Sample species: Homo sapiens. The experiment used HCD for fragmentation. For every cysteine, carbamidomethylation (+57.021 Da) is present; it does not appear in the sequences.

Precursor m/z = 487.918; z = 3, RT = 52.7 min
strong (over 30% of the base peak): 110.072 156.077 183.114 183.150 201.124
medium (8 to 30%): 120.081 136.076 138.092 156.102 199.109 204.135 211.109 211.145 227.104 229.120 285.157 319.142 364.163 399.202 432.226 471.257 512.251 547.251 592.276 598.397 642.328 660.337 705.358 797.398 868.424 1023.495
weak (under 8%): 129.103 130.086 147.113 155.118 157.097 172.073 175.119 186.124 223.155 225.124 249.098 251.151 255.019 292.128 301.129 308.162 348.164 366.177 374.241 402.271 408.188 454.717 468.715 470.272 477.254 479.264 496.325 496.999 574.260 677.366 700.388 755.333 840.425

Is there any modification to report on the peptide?
No modification to report.

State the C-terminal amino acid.
Histidine, H.

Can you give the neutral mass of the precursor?
1460.732 Da, obtained as 3 × (m/z − 1.00728).

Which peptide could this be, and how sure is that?
EVPIPEHIDIYH
Reliability: confident
Also possible: none close

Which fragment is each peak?
* 110.072 = H immonium
* 136.076 = Y immonium
* 156.077 = y1
* 183.150 = int. PI-28
* 199.109 = int. PE-28
* 201.124 = a2
* 211.109 = b2-18
* 211.145 = int. PI
* 223.155 = int. HI-28
* 227.104 = int. PE
* 229.120 = b2
* 251.151 = int. HI
* 301.129 = y2-18
* 308.162 = b3-18
* 319.142 = y2
* 364.163 = int. PEH
* 366.177 = int. HID
* 399.202 = y6(2+)
* 432.226 = y3
* 454.717 = y7-18(2+)
* 479.264 = int. HIDI
* 512.251 = y8(2+)
* 547.251 = y4
* 592.276 = int. PEHID
* 642.328 = y5-18
* 660.337 = y5
* 705.358 = int. PEHIDI
* 797.398 = y6
* 1023.495 = y8

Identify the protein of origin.
ATP-binding cassette sub-family F member 2 (ABCF2, Q9UG63), residues 135 to 146.